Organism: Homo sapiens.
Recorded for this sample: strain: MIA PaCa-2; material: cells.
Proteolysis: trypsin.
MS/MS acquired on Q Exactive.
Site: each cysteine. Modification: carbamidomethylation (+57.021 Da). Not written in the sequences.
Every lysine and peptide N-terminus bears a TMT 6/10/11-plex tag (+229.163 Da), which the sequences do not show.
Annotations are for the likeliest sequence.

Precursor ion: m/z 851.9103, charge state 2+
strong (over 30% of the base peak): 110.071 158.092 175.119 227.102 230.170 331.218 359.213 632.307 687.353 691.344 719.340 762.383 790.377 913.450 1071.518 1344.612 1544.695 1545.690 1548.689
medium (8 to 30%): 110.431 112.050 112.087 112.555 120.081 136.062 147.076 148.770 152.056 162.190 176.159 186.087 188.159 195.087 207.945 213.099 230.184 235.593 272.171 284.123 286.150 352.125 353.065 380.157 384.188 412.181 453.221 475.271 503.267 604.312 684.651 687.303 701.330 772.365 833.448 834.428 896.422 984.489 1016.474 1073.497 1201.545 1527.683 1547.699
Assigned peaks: 175.119 -> y1+ | 687.353 -> y6+ | 913.450 -> y8+ | 984.489 -> y9+ | 1071.518 -> y10+ | 1344.612 -> y13+ | 359.213 -> b1+ | 503.267 -> b3+ | 632.307 -> b4+ | 719.340 -> b5+ | 790.377 -> b6+ | 1016.474 -> b8+ | 1073.497 -> b9+ | 1201.545 -> b10+ | 158.092 -> y1-NH3+ | 286.150 -> y2-NH3+ | 896.422 -> y8-NH3+ | 701.330 -> b5-H2O+ | 772.365 -> b6-H2O+ | 331.218 -> a1+ | 475.271 -> a3+ | 604.312 -> a4+ | 691.344 -> a5+ | 762.383 -> a6+ | 186.087 -> int GQ | 227.102 -> int PE | 284.123 -> int PEG | 412.181 -> int PEGQ | 112.087 -> R-NH3 immonium | 230.170 -> cleaved tag
Best hit: EGSESAPEGQAQQR
Reliability: very high, 99%
Calculated monoisotopic mass: 1701.8121 Da
Cleavages seen: 9 of 13
From protein: Y-box-binding protein 1 (YBX1, P67809)
Protein positions: 172-185
Neutral mass: 1701.806 Da
Termini: one end was not made by the enzyme
Order not fixed by the main ion series: G2-S3, P7-E8, A11-Q13